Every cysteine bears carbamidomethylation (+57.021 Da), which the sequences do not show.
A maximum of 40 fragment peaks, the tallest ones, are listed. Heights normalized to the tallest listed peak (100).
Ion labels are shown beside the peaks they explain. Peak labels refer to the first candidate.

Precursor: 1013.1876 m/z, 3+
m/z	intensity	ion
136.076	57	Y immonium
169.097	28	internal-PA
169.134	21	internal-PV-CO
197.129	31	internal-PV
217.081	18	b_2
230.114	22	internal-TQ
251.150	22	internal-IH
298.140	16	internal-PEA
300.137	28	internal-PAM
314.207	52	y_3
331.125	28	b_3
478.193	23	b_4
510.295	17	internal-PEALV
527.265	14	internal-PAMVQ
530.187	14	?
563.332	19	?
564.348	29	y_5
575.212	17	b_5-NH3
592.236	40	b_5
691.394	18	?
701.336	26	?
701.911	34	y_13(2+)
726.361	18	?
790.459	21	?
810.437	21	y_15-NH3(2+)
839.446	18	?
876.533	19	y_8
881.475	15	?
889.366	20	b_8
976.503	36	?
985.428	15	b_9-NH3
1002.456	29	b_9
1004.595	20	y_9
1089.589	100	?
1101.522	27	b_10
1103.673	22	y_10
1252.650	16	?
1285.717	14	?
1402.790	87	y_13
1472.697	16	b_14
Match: SENFNPEALVTQAAYPAMVQAQIHLPVV (high)
Modifications: none | Chemical formula: C137H213N35O41S | Precursor error: +1.0 ppm | Bonds covered: 14 of 27 | Measured neutral mass: 3036.541 Da

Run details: Source species: Homo sapiens. Precursor fragmentation: HCD.